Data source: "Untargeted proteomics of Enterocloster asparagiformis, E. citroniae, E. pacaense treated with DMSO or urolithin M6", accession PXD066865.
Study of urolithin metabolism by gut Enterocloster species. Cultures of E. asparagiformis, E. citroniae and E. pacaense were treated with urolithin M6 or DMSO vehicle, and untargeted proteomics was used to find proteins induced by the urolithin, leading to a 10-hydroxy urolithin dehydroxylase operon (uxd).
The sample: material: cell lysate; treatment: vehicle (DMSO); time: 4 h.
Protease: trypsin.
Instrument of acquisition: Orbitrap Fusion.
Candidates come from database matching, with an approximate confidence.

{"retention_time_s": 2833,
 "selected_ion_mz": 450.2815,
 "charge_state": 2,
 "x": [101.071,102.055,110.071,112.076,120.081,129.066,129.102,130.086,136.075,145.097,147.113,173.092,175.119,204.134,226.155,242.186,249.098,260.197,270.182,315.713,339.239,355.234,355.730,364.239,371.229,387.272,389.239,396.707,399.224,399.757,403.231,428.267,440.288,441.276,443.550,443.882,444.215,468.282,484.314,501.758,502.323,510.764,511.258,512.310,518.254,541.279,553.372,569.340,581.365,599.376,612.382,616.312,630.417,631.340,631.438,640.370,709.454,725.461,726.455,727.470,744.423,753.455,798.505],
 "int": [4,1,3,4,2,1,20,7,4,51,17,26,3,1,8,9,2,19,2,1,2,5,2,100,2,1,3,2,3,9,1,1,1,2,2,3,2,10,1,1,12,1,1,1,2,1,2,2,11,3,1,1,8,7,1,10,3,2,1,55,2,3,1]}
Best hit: TAPKLELK (99%)
PTMs: none; Chemical formula: C41H74N10O12; Theoretical neutral mass: 898.5488 Da; Mass error: -0.4 ppm; Explained intensity: 84%; Backbone bonds with an ion: 7 of 7; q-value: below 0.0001; Observed mass: 898.548 Da; Order not shown by the fragments: none
Fragment assignments:
* 147.11 = y_1
* 260.20 = y_2
* 389.24 = y_3
* 502.32 = y_4
* 630.42 = y_5
* 315.71 = y_5²⁺
* 727.47 = y_6
* 364.24 = y_6²⁺
* 798.51 = y_7
* 399.76 = y_7²⁺
* 173.09 = b_2
* 640.37 = b_6
* 753.46 = b_7
* 129.10 = y_1-H2O
* 130.09 = y_1-NH3
* 242.19 = y_2-H2O
* 371.23 = y_3-H2O
* 484.31 = y_4-H2O
* 709.45 = y_6-H2O
* 355.23 = y_6-H2O²⁺
* 355.73 = y_6-NH3²⁺
* 145.10 = a_2
* 441.28 = precursor-H2O²⁺
* 226.16 = internal PK
* 339.24 = internal PKL
* 468.28 = internal PKLE
* 581.37 = internal PKLEL
* 102.06 = Imm-E